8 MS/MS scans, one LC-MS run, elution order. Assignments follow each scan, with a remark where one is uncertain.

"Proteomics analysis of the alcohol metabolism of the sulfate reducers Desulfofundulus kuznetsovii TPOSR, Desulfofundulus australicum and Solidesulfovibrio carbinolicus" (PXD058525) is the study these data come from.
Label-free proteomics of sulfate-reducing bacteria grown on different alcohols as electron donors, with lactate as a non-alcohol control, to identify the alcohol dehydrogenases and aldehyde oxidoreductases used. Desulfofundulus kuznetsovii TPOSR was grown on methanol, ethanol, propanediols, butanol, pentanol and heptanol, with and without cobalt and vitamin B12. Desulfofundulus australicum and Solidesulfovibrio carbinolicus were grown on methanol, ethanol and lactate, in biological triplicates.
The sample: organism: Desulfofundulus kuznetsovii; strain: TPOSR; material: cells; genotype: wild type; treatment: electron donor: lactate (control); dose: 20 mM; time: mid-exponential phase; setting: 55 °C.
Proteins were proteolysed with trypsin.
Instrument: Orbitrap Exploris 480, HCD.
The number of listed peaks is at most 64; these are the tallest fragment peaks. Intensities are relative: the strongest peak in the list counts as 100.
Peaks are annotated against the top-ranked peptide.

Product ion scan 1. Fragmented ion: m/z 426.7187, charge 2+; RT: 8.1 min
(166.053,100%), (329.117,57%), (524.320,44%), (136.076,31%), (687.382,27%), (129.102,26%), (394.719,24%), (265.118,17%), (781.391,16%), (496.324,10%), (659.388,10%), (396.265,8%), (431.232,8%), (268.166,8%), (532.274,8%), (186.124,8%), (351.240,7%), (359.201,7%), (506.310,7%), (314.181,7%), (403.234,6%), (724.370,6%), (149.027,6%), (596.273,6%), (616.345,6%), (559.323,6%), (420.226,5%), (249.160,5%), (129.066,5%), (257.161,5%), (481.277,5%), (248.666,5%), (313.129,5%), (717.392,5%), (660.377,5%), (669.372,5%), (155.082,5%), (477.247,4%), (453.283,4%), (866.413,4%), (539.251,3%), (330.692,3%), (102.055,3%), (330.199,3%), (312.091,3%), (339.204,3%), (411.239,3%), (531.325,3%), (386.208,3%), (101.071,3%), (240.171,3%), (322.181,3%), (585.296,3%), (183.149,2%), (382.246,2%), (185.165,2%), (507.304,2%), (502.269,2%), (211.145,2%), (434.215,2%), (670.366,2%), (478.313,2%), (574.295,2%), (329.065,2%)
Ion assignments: {"y1": 166.053, "y2": 329.117, "y4": 539.251, "y5": 596.273, "y6": 724.370, "y7": 781.391, "b2": 129.066, "b3": 257.161, "b4": 314.181, "b5": 411.239, "b6": 524.320, "b7": 687.382, "y1-CH4SO": 102.055, "y2-CH4SO": 265.118, "y5-CH4SO": 532.274, "y7-CH4SO": 717.392, "b6-H2O": 506.310, "b7-H2O": 669.372, "a2": 101.071, "a6": 496.324, "a7": 659.388, "prec-CH4SO²⁺": 394.719, "GP internal": 155.082, "PI-CO internal": 183.149, "GK internal": 186.124, "PI internal": 211.145, "GPI internal": 268.166, "GPIY internal": 431.232, "immonium Y": 136.076}
Peptide candidates:
1. AGKGPIYM[Oxidation], confident
Modified residues: oxidation on M8
Monoisotopic mass: 851.4211 Da
Matched intensity: 73%
Cleavages seen: 7 of 7
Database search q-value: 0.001

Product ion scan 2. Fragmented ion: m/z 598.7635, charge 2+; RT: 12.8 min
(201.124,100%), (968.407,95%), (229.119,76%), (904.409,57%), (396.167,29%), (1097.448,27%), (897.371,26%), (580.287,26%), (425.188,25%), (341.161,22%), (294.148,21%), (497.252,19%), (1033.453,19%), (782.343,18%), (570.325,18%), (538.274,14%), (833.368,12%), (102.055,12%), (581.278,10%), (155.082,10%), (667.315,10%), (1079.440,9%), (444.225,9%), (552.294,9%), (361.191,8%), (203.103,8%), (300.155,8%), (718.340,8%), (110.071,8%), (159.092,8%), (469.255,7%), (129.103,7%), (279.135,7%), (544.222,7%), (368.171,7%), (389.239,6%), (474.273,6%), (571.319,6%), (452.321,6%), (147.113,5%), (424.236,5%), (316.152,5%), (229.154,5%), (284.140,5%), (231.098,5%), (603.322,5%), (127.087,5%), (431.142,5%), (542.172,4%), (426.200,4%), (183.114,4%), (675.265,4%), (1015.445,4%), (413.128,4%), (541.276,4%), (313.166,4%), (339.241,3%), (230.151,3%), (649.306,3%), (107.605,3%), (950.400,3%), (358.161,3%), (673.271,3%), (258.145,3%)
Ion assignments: {"y1": 147.113, "y2": 294.148, "y3": 425.188, "y4": 538.274, "y5": 667.315, "y6": 782.343, "y7": 897.371, "y8": 968.407, "y9": 1097.448, "b2": 229.119, "b3": 300.155, "y1-H2O": 129.103, "y2-CH4SO": 230.151, "y3-CH4SO": 361.191, "y4-CH4SO": 474.273, "y5-CH4SO": 603.322, "y5-H2O": 649.306, "y6-CH4SO": 718.340, "y7-CH4SO": 833.368, "y8-CH4SO": 904.409, "y8-H2O": 950.400, "y9-CH4SO": 1033.453, "y9-H2O": 1079.440, "a2": 201.124, "DEL internal": 358.161, "EADD internal": 431.142, "immonium E": 102.055}
Peptide candidates:
1. VEADDELMM[Oxidation]K, probable
Modified residues: oxidation on M9
Monoisotopic mass: 1195.5101 Da
Matched intensity: 67%
Cleavages seen: 9 of 9
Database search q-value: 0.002

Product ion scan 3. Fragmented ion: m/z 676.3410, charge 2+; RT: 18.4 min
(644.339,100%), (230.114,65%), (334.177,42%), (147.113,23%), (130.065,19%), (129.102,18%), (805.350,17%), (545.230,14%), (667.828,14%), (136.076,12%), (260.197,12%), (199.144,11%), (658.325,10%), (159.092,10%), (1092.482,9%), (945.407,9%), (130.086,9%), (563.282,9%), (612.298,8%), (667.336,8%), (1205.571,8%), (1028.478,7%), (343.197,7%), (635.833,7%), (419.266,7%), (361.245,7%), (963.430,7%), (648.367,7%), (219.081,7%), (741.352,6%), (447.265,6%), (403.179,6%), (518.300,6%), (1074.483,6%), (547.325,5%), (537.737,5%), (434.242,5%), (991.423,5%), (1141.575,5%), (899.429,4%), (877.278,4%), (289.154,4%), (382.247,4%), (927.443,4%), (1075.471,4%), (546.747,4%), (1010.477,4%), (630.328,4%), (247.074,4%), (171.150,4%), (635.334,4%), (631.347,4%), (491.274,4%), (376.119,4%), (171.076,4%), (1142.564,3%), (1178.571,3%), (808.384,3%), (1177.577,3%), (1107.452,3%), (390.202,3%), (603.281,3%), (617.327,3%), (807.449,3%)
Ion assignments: {"y1": 147.113, "y2": 260.197, "y3": 361.245, "y4": 547.325, "y6": 807.449, "b5": 545.230, "b6": 658.325, "b7": 805.350, "b7²⁺": 403.179, "b8": 991.423, "b9": 1092.482, "b9²⁺": 546.747, "b10": 1205.571, "b10²⁺": 603.281, "y1-H2O": 129.102, "y1-NH3": 130.086, "y10-H2O": 1177.577, "b7-CH4SO": 741.352, "b9-CH4SO": 1028.478, "b9-H2O": 1074.483, "b9-NH3": 1075.471, "b9-H2O²⁺": 537.737, "prec-CH4SO²⁺": 644.339, "prec-H2O²⁺": 667.336, "prec-NH3²⁺": 667.828, "immonium W": 159.092, "y10-H2O 13C": 1178.571}
Peptide candidates:
1. RGSEDIM[Oxidation]WTIK, confident
Modified residues: oxidation on M7
Monoisotopic mass: 1350.6602 Da
Matched intensity: 51%
Cleavages seen: 6 of 10
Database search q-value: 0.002

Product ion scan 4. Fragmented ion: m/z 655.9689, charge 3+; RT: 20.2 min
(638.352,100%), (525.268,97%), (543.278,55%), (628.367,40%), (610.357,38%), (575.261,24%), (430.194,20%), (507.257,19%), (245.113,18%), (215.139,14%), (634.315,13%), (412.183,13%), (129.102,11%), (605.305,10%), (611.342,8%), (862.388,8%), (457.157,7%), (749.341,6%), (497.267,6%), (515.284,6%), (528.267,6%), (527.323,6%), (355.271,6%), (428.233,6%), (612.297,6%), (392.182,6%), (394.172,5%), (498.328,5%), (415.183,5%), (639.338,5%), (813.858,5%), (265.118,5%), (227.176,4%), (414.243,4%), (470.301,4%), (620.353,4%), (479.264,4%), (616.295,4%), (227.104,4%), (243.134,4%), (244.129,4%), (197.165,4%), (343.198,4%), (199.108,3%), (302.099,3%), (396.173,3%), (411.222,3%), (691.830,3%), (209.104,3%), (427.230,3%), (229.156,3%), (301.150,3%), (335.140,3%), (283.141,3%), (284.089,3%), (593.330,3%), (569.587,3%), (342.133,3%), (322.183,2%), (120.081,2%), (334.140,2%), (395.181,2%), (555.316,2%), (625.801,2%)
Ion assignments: {"y2": 322.183, "y5": 605.305, "y11²⁺": 634.315, "y12²⁺": 691.830, "y13²⁺": 749.341, "y14²⁺": 813.858, "y15²⁺": 862.388, "y15³⁺": 575.261, "b2": 243.134, "y11-NH3²⁺": 625.801, "a2": 215.139, "immonium F": 120.081}
Peptide candidates:
1. ELPEDDPLNSNHPGEFR, probable
Modified residues: none
Monoisotopic mass: 1964.8864 Da
Matched intensity: 14%
Cleavages seen: 7 of 16
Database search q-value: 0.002

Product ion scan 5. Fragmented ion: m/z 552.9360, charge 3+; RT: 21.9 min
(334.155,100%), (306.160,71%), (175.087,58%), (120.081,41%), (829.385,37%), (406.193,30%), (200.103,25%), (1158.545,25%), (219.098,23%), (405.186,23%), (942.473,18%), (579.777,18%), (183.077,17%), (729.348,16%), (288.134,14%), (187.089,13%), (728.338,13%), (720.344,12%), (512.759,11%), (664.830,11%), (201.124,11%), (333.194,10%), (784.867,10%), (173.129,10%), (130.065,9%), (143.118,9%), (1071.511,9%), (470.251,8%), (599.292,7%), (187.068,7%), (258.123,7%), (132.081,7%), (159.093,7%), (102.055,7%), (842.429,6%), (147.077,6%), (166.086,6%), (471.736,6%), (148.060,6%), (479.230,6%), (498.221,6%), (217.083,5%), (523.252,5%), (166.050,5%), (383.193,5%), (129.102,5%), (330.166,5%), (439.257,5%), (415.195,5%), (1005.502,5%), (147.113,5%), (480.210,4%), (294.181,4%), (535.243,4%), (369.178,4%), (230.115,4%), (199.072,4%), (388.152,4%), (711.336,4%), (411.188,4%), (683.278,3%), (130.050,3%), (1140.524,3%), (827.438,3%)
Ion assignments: {"y1": 147.113, "y2": 333.194, "y3": 470.251, "y4": 599.292, "y5": 728.338, "y6": 829.385, "y6²⁺": 415.195, "y7": 942.473, "y7²⁺": 471.736, "y8": 1071.511, "y9": 1158.545, "y9²⁺": 579.777, "y11²⁺": 664.830, "y12²⁺": 729.348, "b2": 200.103, "y1-H2O": 129.102, "y6-H2O²⁺": 406.193, "y9-H2O": 1140.524, "y12-H2O²⁺": 720.344, "y13-NH3²⁺": 784.867, "b2-NH3": 183.077, "ISE internal": 330.166, "immonium E": 102.055, "immonium W": 159.093}
Peptide candidates:
1. AQEGISELTEEHWK, confident
Modified residues: none
Monoisotopic mass: 1655.7791 Da
Matched intensity: 37%
Cleavages seen: 11 of 13
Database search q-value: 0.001
Protein: tRNA 2-thiouridine synthesizing protein E (SAMN02745219_00880, A0A1M6DA88)

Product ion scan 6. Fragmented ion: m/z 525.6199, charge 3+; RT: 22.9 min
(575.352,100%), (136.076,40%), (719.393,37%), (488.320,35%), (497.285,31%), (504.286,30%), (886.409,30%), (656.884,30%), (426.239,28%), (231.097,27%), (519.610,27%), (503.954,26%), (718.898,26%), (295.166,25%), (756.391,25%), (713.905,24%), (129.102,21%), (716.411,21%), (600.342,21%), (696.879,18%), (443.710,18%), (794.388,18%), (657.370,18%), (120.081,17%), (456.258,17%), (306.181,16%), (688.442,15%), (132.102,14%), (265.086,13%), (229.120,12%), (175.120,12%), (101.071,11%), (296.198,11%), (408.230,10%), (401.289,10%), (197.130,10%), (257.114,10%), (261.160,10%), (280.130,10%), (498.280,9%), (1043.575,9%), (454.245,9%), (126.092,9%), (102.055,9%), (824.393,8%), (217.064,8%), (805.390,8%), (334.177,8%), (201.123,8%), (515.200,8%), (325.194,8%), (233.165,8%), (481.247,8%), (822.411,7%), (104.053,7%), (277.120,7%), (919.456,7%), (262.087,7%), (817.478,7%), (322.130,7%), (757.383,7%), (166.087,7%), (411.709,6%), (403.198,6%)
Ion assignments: {"y1": 175.120, "y3": 401.289, "y4": 488.320, "y5": 575.352, "y6": 688.442, "y7": 817.478, "y9": 1043.575, "y10²⁺": 600.342, "y11²⁺": 656.884, "y12²⁺": 713.905, "b2": 262.087, "b7": 886.409, "b7²⁺": 443.710, "b7-CH4SO": 822.411, "prec-CH4SO³⁺": 503.954, "prec-NH3³⁺": 519.610, "immonium E": 102.055, "immonium M": 104.053, "prec-CH4SO³⁺ 13C": 504.286}
Peptide candidates:
1. M[Oxidation]NLRPEEISSIIR isolated at M+1, confident
Modified residues: oxidation on M1
Monoisotopic mass: 1572.8294 Da
Matched intensity: 40%
Cleavages seen: 10 of 12
Protein: ATP synthase subunit alpha (atpA, A0A6N7IV09)

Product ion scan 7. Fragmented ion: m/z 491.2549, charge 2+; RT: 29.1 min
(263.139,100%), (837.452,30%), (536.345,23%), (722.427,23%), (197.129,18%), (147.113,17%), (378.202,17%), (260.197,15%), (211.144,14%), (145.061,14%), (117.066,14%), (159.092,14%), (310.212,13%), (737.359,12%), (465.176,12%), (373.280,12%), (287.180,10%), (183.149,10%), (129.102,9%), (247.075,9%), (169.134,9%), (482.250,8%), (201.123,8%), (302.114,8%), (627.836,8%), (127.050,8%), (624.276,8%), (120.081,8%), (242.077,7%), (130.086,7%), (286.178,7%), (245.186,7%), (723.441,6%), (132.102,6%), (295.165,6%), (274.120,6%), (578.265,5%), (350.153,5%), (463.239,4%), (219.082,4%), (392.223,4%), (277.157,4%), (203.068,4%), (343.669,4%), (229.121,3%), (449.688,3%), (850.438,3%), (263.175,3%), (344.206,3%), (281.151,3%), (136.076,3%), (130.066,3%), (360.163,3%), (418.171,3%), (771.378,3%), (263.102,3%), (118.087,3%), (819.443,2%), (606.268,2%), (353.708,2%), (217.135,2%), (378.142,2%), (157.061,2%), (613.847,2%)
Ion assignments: {"y1": 147.113, "y2": 260.197, "y3": 373.280, "y4": 536.345, "y5": 722.427, "y6": 837.452, "b2": 145.061, "y1-H2O": 129.102, "y1-NH3": 130.086, "y6-H2O": 819.443, "b2-H2O": 127.050, "b3-H2O": 242.077, "a2": 117.066, "prec-H2O²⁺": 482.250, "DWY internal": 465.176, "DWYL internal": 578.265, "immonium Y": 136.076, "immonium W": 159.092}
Peptide candidates:
1. GSDWYLLK, confident
Modified residues: none
Monoisotopic mass: 980.4967 Da
Matched intensity: 38%
Cleavages seen: 6 of 7
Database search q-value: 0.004

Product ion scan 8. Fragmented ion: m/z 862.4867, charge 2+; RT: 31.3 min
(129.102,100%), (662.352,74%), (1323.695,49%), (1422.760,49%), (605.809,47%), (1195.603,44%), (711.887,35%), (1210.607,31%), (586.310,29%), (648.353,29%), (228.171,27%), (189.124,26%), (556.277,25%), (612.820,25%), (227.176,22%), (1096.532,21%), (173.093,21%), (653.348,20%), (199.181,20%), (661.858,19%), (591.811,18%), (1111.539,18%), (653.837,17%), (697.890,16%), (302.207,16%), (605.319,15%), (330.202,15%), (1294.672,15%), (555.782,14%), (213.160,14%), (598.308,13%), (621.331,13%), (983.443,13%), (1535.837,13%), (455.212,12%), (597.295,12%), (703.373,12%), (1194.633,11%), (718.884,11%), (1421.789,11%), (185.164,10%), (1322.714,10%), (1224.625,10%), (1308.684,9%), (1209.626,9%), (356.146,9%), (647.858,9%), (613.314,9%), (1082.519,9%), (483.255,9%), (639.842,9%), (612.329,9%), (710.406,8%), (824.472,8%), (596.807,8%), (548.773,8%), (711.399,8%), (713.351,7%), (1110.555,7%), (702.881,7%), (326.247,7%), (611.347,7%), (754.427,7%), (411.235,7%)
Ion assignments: {"y2": 189.124, "y3": 302.207, "b2": 228.171, "b6": 611.347, "b7": 710.406, "b8": 824.472, "b11": 1111.539, "b11²⁺": 556.277, "b12": 1210.607, "b12²⁺": 605.809, "b13": 1323.695, "b13²⁺": 662.352, "b14": 1422.760, "b14²⁺": 711.887, "b15": 1535.837, "b12-H2O²⁺": 596.807, "b12-NH3²⁺": 597.295, "b13-H2O²⁺": 653.348, "b13-NH3²⁺": 653.837, "b14-H2O²⁺": 702.881, "b14-NH3²⁺": 703.373, "VL-CO internal": 185.164, "II-CO internal": 199.181, "VL internal": 213.160, "II internal": 227.176, "LVI internal": 326.247, "KPGQ internal": 411.235, "PGQTV internal": 483.255}
Peptide candidates:
1. VKPGQTVNN[Deamidated]GDVLVIIG, likely